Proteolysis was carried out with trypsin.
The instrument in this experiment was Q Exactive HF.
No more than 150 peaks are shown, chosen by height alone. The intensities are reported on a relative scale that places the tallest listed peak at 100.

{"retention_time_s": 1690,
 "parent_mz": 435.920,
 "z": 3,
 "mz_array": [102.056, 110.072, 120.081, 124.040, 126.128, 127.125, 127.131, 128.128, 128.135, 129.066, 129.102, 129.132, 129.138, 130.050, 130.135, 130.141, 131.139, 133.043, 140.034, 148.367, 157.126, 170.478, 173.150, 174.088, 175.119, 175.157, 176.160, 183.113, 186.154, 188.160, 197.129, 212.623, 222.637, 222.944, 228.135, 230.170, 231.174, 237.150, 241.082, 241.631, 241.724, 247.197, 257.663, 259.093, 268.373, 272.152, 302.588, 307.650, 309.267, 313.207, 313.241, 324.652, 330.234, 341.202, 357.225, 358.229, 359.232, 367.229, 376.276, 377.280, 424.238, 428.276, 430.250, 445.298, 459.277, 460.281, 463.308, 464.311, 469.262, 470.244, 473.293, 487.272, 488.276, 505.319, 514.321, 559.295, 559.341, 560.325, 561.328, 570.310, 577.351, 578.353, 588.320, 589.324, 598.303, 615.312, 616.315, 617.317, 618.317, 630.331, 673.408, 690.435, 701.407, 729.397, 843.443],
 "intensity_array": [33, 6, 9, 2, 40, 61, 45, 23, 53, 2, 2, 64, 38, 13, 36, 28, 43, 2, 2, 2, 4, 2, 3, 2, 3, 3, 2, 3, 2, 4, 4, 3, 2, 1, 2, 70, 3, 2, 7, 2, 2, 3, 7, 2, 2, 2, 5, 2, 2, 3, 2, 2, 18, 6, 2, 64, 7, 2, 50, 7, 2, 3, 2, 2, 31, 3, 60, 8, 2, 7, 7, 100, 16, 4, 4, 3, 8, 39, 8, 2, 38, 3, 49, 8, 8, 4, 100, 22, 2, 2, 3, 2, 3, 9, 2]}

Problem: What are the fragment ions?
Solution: 376.276 y1; 463.308 y2; 577.351 y3; 690.435 y4; 358.229 b1; 487.272 b2; 616.315 b3; 729.397 b4; 843.443 b5; 445.298 y2-18; 559.341 y3-18; 560.325 y3-17; 673.408 y4-17; 469.262 b2-18; 470.244 b2-17; 598.303 b3-18; 330.234 a1; 459.277 a2; 588.320 a3; 701.407 a4; 228.135 int LN; 241.082 int EE-18; 259.093 int EE; 102.056 immonium E; 230.170 tag ion; 126.128 tag reporter; 127.125 tag reporter; 127.131 tag reporter; 128.128 tag reporter; 128.135 tag reporter; 129.132 tag reporter; 129.138 tag reporter; 130.135 tag reporter; 130.141 tag reporter; 131.139 tag reporter; 231.174 tag ion M+1; 359.232 b1 M+1; 377.280 y1 M+1; 460.281 a2 M+1; 464.311 y2 M+1; 488.276 b2 M+1; 561.328 y3-17 M+1; 578.353 y3 M+1; 589.324 a3 M+1; 617.317 b3 M+1; 618.317 b3 M+2

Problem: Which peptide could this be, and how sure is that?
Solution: (tmt)-QEELNSK(tmt) 99%

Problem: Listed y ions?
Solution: y1, y2, y3 and y4.

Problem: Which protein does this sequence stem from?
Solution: Myosin light chain 3 (Myl3, P09542), residues 110 to 116.

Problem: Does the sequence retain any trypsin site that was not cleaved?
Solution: No missed cleavages.